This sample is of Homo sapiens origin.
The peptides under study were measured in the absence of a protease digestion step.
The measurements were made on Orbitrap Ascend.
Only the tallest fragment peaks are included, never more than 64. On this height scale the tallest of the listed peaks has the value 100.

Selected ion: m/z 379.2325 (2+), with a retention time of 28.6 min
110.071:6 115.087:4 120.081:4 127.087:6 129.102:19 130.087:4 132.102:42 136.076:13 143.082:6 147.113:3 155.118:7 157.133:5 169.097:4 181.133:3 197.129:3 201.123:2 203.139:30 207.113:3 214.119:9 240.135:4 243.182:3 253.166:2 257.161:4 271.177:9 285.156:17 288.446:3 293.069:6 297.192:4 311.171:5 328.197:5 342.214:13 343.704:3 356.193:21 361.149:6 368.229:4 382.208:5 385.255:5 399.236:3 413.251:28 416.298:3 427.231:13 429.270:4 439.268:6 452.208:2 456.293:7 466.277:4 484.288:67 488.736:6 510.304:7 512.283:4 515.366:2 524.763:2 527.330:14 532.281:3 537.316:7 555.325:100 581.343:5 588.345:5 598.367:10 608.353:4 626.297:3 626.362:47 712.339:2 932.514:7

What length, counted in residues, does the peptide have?
Length: 9 residues.

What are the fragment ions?
- 132.102: y1 +L
- 203.139: y2 +A
- 271.177: b3 +KAA
- 342.214: b4 +A
- 413.251: b5 +A
- 484.288: b6 +A
- 555.325: b7 +A
- 626.362: b8 +A
- 253.166: b3-H2O
- 466.277: b6-H2O
- 537.316: b7-H2O
- 608.353: b8-H2O
- 243.182: a3
- 385.255: a5
- 456.293: a6
- 527.330: a7
- 598.367: a8
- 115.087: internal AA-CO
- 143.082: internal AA
- 214.119: internal AAA
- 285.156: internal AAAA

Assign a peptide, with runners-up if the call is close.
1) KAAAAAAAL - 99%